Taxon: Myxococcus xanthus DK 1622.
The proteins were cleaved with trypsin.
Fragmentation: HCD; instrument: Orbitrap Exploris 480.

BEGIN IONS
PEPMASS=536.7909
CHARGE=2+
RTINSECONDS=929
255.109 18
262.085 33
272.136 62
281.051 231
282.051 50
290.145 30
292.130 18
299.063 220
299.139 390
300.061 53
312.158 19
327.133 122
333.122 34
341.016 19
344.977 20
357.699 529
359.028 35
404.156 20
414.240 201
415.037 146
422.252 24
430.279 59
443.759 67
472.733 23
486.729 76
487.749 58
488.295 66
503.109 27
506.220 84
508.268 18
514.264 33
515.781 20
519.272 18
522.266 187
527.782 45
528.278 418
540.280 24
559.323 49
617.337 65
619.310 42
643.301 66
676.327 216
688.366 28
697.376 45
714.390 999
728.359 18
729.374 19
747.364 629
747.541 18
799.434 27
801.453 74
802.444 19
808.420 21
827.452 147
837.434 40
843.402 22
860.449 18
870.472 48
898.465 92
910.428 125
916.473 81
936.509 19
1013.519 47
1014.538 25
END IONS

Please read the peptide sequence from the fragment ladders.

Precursor m/z 536.7909, charge 2+, neutral mass 1071.567 Da.

y ladder from the C-terminus, baseline water + proton = 19.018:
y? 430.279: +411.261 = residues left unassigned
y? 559.323: +129.044 = E
y? 688.366: +129.043 = E
y? 801.453: +113.087 = L/I
y? 916.473: +115.020 = D
Subtract the last y ion from the whole peptide (MH+): 156.10 = R

b series | from N-terminus | start H+ (1.007):
b2 272.136: +271.129 = possibly D + R (order not shown)
b4 514.264: +242.128 = possibly E + L/I, or K + N (order not shown)
b5 643.301: +129.037 = E
b? 898.465: +255.164 = possibly R + V (order not shown)
Whole peptide (MH+, less water) minus the last b ion: 156.10 = R

From these steps alone: RDLEE[255.164]R. Any L could be I.

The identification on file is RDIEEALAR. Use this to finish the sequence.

255.164 Da is ALA, whose residues add up to 255.158.
The peptide's calculated mass is 1071.567 Da.

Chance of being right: 99%
Explained peaks:
m/z 255.109: b2-17
m/z 272.136: b2
m/z 430.279: y4
m/z 514.264: b4
m/z 527.782: prec-18(2+)
m/z 528.278: prec-17(2+)
m/z 559.323: y5
m/z 643.301: b5
m/z 688.366: y6
m/z 801.453: y7
m/z 870.472: a8
m/z 898.465: b8
m/z 916.473: y8
Looks chimeric with: YYAGLSEDR (2+, m/z 537.25): y2 290.145, b2 327.133, y4 506.220, y5 619.310, y6 676.327, y7 747.364, y8 910.428